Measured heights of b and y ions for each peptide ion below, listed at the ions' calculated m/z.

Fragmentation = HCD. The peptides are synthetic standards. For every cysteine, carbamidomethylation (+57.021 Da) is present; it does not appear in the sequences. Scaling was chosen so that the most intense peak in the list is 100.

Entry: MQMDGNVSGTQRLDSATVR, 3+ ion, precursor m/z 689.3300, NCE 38
175.119 60 y1
260.106 50 b2
274.187 8 y2
523.291 3 y9++
533.304 61 y5
602.326 13 y11++
645.842 42 y12++
648.331 10 y6
695.376 23 y13++
752.397 7 y14++
761.415 11 y7
780.908 100 y15++
838.422 54 y16++
903.942 80 y17++
967.971 4 y18++

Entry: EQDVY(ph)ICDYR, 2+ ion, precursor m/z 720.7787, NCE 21
175.119 8 y1
258.108 12 b2
338.182 17 y2
373.135 3 b3
453.209 12 y3
472.204 6 b4
534.715 17 y7++
592.228 24 y8++
613.240 38 y4
656.257 3 y9++
715.233 3 b5
726.324 49 y5
969.354 100 y6
1068.422 13 y7
1103.375 2 b8
1183.449 37 y8

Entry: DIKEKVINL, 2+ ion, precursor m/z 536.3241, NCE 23
229.118 29 b2
246.145 29 y2
422.269 71 y7++
470.777 14 b8++
478.811 100 y8++
715.435 29 y6
826.503 43 b7
843.530 29 y7

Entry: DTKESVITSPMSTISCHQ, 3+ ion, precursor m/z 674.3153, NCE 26
147.076 52 y1
217.082 6 b2
284.135 13 y2
345.177 3 b3
387.206 7 b7++
437.729 10 b8++
444.166 8 y3
474.219 5 b4
481.245 2 b9++
529.772 4 b10++
530.731 100 y9++
531.198 56 y4
561.251 5 b5
574.247 21 y10++
595.292 3 b11++
644.282 28 y5
660.320 32 b6
773.404 28 b7
832.362 49 y7
874.452 15 b8
961.484 22 b9
963.402 17 y8
1060.455 38 y9
1147.487 6 y10

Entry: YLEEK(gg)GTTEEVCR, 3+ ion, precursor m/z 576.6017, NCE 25
175.119 22 y1
277.155 65 b2
335.150 27 y2
397.179 15 y6++
406.197 10 b3
434.218 37 y3
563.261 66 y4
597.283 43 y9++
661.804 19 y10++
692.303 48 y5
697.328 18 b11++
726.325 100 y11++
777.378 9 b5
782.867 30 y12++
793.351 51 y6
894.399 17 y7
935.447 9 b7
951.420 49 y8

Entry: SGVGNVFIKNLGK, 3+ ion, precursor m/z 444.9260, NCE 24
145.061 12 b2
147.113 3 y1
204.134 3 y2
244.129 5 b3
410.258 3 y7++
431.261 3 y4
459.792 4 y8++
516.814 6 y9++
545.324 100 y10++
559.356 6 y5
594.859 41 y11++
623.369 32 y12++
672.440 7 y6
819.509 13 y7
918.577 2 y8

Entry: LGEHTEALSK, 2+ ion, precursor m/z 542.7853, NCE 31
147.113 42 y1
171.113 15 b2
234.145 70 y2
300.155 4 b3
347.229 8 y3
393.211 66 y7++
418.266 20 y4
437.214 21 b4
457.733 21 y8++
486.243 100 y9++
538.262 11 b5
547.309 16 y5
648.356 60 y6
667.305 12 b6
738.342 52 b7
785.415 34 y7
851.426 36 b8
914.458 8 y8
938.458 22 b9
971.479 21 y9

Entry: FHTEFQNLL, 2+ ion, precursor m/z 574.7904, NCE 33
132.102 27 y1
245.186 21 y2
285.135 54 b2
331.650 3 b5++
386.182 24 b3
395.680 8 b6++
452.701 6 b7++
509.243 3 b8++
515.225 49 b4
662.293 55 b5
790.352 71 b6
904.395 100 b7
1017.479 13 b8

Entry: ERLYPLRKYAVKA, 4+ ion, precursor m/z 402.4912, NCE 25
218.150 11 y2
276.163 3 y5++
286.151 13 b2
317.218 4 y3
349.222 31 y9+++
388.255 5 y4
399.235 60 b3
403.577 2 y10+++
407.236 2 b9+++
418.261 3 y7++
474.803 17 y8++
506.637 5 b12+++
523.329 100 y9++
528.819 8 b8++
562.298 18 b4
604.861 1 y10++
695.404 3 b11++

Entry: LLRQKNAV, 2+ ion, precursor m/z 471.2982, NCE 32
118.086 16 y1
189.123 32 y2
227.175 13 b2
303.166 7 y3
320.219 11 b5++
377.240 82 b6++
383.277 24 b3
412.759 100 b7++
414.756 12 y7++
511.335 14 b4
639.430 89 b5
715.421 26 y6
753.473 44 b6
828.505 10 y7

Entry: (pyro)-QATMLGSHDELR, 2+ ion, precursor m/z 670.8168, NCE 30
175.119 9 y1
284.124 20 b3
288.203 21 y2
378.685 3 y6++
407.196 17 y7++
415.165 38 b4
417.246 11 y3
463.738 24 y8++
528.249 9 b5
529.258 15 y9++
532.273 12 y4
579.782 8 y10++
585.270 5 b6
669.331 18 y5
756.363 17 y6
809.361 2 b8
813.385 100 y7
924.388 4 b9
926.469 28 y8
1053.431 7 b10
1057.510 4 y9
1166.515 2 b11

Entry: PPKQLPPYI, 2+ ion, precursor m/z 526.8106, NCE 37
132.102 65 y1
195.113 18 b2
295.165 30 y2
331.205 91 b6++
379.732 71 b7++
392.218 49 y3
451.266 45 b4
461.263 19 b8++
489.271 100 y4
564.350 90 b5
661.403 95 b6
921.519 32 b8
955.561 6 y8